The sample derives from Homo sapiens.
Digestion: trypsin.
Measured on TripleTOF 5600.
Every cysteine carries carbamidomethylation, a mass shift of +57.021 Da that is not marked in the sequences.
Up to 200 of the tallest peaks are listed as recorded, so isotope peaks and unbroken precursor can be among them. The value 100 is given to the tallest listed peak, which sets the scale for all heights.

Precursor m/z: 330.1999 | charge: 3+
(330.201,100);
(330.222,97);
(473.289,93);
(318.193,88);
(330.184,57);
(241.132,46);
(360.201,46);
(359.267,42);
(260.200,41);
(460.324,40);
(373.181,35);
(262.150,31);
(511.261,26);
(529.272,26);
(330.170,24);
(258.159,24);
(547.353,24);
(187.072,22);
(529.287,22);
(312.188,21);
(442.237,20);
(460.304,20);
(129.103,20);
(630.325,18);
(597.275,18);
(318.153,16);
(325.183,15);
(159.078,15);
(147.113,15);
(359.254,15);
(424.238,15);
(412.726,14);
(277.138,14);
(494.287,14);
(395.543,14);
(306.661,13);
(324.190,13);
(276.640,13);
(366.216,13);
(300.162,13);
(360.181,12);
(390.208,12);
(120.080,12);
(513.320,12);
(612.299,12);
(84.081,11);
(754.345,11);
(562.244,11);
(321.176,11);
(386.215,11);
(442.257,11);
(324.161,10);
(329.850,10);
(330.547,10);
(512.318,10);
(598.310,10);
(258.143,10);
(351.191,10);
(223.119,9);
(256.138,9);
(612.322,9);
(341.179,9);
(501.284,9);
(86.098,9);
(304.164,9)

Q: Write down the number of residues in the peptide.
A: Length: 9 residues.

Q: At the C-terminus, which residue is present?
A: Lysine (K)

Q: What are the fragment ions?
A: 147.113 [y1] | 260.200 [y2] | 359.267 [y3] | 460.304 [y4] | 547.353 [y5] | 366.216 [y7^2] | 258.159 [b2] | 442.237 [b4] | 529.272 [b5] | 630.325 [b6] | 129.103 [y1-H2O] | 241.132 [b2-NH3] | 424.238 [b4-H2O] | 511.261 [b5-H2O] | 256.138 [b5-H2O^2] | 612.299 [b6-H2O] | 306.661 [b6-H2O^2] | 324.190 [p-H2O^3] | 330.201 [p^3] | 84.081 [imm. K-NH3] | 86.098 [imm. L/I]

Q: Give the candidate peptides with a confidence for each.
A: TRPSSTVIK, 0.98